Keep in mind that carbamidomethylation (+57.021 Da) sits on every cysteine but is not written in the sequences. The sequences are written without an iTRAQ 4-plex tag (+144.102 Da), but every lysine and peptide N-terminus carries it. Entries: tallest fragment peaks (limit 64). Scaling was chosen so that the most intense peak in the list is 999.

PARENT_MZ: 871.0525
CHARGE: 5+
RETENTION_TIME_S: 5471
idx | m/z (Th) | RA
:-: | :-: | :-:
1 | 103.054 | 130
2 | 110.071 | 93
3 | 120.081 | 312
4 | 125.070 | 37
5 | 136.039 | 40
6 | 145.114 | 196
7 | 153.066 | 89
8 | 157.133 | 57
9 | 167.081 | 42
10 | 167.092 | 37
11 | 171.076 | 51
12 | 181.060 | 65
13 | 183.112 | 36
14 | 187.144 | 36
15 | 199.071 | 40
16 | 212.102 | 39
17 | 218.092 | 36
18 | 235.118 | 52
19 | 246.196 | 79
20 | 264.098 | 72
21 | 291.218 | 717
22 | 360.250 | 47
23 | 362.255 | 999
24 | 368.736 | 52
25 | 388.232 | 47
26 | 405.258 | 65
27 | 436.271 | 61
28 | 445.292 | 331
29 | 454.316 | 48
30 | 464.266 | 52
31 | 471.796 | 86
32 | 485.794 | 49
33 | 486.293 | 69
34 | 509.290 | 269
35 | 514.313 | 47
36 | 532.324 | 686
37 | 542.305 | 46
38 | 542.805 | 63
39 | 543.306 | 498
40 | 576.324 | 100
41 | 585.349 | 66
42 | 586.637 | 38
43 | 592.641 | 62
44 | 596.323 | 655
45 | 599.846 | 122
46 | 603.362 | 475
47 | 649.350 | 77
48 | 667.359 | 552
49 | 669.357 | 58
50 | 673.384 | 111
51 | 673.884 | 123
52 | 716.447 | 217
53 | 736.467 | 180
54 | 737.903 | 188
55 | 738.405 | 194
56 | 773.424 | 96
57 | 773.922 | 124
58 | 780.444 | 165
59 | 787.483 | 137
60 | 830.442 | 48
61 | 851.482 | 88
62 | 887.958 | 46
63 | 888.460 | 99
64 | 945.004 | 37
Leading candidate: YGVKPHDIFEANDLFENTNHTQVQSTLLALASM[Oxidation]AK, 0.99
Mods: oxidation on M33; Theoretical neutral mass: 4350.2320 Da; Error: -1.3 ppm; Intensity explained: 79%; Protein match: Calponin-1 (CNN1, P51911); Neutral mass: 4350.226 Da; Residues the ladder does not order: Y1-V3, P5-H6, L14-L28
What each peak is: y2+ at 362.255; y1+ at 291.218; y4-CH4SO+ at 532.324; y4+ at 596.323; y5+ at 667.359; b7++ at 543.306; y5-CH4SO+ at 603.362; y3-CH4SO+ at 445.292; imm. F at 120.081; y3+ at 509.290; y6-CH4SO+ at 716.447; b10++ isotope at 738.405; b10++ at 737.903; b4+ at 736.467; y6+ at 780.444; y7-CH4SO+ at 787.483; b11++ isotope at 773.922; b9++ isotope at 673.884; b8++ at 599.846; b9++ at 673.384; b11++ at 773.424; imm. H at 110.071; y7+ at 851.482; y5-H2O+ at 649.350; a3+ at 436.271; b4++ at 368.736; int PH at 235.118; b3+ at 464.266; b6++ at 485.794; b12++ at 830.442; b13++ at 887.958

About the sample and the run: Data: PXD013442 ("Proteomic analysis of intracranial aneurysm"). Taxon: Homo sapiens. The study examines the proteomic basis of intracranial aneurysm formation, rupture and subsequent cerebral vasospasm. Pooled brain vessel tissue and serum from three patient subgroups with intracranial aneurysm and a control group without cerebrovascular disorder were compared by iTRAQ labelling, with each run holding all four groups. Cleavage enzyme: trypsin. Note that the data were acquired on LTQ Orbitrap with HCD fragmentation.